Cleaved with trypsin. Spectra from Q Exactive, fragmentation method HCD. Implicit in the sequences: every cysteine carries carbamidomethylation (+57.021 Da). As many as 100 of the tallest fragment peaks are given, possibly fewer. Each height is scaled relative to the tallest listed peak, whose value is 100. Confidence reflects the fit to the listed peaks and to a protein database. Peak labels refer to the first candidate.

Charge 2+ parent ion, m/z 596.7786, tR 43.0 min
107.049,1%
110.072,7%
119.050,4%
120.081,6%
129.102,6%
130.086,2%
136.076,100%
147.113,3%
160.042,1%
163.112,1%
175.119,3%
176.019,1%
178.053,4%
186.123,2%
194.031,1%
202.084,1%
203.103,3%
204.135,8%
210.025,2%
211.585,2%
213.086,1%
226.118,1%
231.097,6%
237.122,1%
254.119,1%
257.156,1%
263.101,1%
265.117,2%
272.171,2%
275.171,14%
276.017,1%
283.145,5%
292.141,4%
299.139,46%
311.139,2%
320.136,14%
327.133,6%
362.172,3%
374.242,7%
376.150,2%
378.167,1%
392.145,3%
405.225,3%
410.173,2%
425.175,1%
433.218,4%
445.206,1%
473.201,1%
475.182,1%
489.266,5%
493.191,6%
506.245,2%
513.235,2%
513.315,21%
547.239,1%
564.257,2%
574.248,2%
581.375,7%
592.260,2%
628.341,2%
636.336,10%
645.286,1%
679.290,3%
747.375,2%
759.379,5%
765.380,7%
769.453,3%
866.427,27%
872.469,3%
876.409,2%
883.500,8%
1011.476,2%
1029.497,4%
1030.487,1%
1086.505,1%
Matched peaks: immonium F (120.081), y1-H2O (129.102), y1-NH3 (130.086), immonium Y (136.076), y1 (147.113), y2-H2O (186.123), TE-CO internal (203.103), y2 (204.135), TE-H2O internal (213.086), TE internal (231.097), YT-CO internal (237.122), FD internal (263.101), YT internal (265.117), y3 (275.171), a2 (299.139), b2 (327.133), FDV internal (362.172), y4 (374.242), TEF internal (378.167), EFD internal (392.145), b3-H2O (410.173), y5 (489.266), TEFD internal (493.191), y9-H2O 2+ (506.245), y6 (636.336), y7-H2O (747.375), y7 (765.380), y8 (866.427), y9-H2O (1011.476), y9 (1029.497)
Plausible peptides:
  YYTEFDVAGK - near certain
Modifications: none; Formula: C56H77N11O18; Calculated mass: 1191.5448 Da; Error: -1.8 ppm; Cleavages seen: 9 of 9; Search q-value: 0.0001